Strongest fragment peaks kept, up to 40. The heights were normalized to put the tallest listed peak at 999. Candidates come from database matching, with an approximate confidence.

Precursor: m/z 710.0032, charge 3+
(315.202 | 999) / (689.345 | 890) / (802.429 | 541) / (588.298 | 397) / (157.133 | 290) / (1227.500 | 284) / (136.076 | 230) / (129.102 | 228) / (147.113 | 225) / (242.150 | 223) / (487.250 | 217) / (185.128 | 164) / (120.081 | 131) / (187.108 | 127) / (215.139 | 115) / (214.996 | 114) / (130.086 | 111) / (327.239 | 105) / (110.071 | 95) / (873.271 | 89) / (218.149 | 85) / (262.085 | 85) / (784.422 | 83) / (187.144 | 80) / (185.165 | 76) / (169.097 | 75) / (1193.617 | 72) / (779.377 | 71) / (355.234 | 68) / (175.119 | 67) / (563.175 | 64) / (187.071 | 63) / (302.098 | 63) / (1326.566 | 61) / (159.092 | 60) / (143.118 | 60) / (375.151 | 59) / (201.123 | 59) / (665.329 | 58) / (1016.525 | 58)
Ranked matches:
  ALGLYM[Oxidation]NM[Oxidation]ADDVLTTGDPAK 99%
Modifications: oxidation on M6 and oxidation on M8
Molecular formula: C90H146N22O33S2
Monoisotopic mass: 2126.9864 Da
Precursor mass error: +0.6 ppm
Matched intensity: 86%
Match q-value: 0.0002
Stretches of unproven order: A1-L2, Y5-M6, M8-D10, G16-D17
Interpreted peaks: 147.11 y1; 218.15 y2; 315.20 y3; 487.25 y5; 588.30 y6; 689.35 y7; 802.43 y8; 1016.53 y10; 185.13 b2; 242.15 b3; 355.23 b4; 665.33 b6; 779.38 b7; 1227.50 b11; 1326.57 b12; 129.10 y1-H2O; 130.09 y1-NH3; 201.12 y2-NH3; 784.42 y8-H2O; 157.13 a2; 327.24 a4; 169.10 int PA; 187.07 int AD; 187.14 int LT-CO; 215.14 int LT; 262.09 int M[Oxidation]N; 302.10 int ADD; 375.15 int TTGD; 136.08 imm. Y

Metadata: Experimental condition: organism: microbial mat metagenome (Epsilon- and Gammaproteobacteria); material: filamentous microbial biofilm; setting: shallow-water marine gas vent, about 3 m depth; extract: total protein, Laemmli buffer and urea, in-gel trypsin digest; method: label-free nanoLC-MS/MS, C18, Q Exactive HF, data-dependent acquisition. Enzymatic digestion was performed using trypsin.